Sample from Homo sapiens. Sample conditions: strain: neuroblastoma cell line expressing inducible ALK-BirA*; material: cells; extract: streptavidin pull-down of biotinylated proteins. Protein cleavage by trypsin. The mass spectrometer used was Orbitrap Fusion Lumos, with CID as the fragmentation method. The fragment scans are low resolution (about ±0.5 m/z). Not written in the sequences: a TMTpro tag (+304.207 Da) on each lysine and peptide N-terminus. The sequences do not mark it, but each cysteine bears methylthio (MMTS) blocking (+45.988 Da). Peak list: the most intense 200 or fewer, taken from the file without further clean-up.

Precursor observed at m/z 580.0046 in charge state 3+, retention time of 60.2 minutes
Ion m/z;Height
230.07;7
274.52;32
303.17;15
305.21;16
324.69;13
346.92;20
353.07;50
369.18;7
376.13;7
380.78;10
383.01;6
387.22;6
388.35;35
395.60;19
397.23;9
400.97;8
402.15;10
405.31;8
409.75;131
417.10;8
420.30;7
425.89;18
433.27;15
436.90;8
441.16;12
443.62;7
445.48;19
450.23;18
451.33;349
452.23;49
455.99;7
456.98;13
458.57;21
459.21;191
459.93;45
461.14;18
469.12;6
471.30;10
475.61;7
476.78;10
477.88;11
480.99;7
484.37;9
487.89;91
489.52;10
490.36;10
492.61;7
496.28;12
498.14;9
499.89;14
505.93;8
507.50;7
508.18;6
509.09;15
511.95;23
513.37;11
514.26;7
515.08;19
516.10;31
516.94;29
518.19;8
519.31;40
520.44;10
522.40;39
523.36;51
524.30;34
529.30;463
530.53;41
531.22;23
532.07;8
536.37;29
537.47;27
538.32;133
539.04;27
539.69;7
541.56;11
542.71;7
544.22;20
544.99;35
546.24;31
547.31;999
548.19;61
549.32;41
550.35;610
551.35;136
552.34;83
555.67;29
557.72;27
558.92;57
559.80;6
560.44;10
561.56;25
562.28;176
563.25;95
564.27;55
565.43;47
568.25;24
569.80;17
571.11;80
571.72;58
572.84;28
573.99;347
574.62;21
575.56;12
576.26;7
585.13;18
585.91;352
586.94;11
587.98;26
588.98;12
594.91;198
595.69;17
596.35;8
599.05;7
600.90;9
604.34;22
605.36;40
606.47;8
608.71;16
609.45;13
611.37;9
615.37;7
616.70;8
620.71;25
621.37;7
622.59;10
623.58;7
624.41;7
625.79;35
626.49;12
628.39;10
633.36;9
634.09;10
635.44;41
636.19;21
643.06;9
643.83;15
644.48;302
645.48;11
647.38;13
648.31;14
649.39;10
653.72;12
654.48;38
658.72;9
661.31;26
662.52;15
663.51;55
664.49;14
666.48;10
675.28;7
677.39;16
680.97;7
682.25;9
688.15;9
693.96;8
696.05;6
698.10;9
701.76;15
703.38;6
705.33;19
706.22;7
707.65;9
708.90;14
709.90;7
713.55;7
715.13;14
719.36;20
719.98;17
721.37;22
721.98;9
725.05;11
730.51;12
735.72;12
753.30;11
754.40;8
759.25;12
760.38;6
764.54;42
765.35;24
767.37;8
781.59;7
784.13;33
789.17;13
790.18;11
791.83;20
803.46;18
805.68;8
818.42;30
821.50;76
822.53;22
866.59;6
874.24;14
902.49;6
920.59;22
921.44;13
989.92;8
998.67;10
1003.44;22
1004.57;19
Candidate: CGHGIVGTIVK 99%
Chemical formula: C64[13C]14H134N16[15N]4O19S2; Monoisotopic mass: 1736.9927 Da; Backbone bonds with an ion: 6 of 10; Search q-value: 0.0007; From protein: PDZ and LIM domain protein 4 (PDLIM4, P50479); Protein positions: 258-268; Measured neutral mass: 1736.992 Da; Residues whose order the peaks leave open: C1-I5
Peak annotations:
550.35,y2+
529.30,b8-H2O++
585.91,b9-H2O++
451.33,y1+
573.99,p-H2O+++
644.48,b10++
594.91,b9++
459.21,b6++
551.35,y2+ 13C
538.32,b8++
409.75,b5++
487.89,b7++
821.50,y5+
663.51,y3+
452.23,y1+ 13C
764.54,y4+
818.42,b5+
765.35,y4+ 13C
822.53,y5+ 13C
920.59,y6+
664.49,y3+ 13C
921.44,y6+ 13C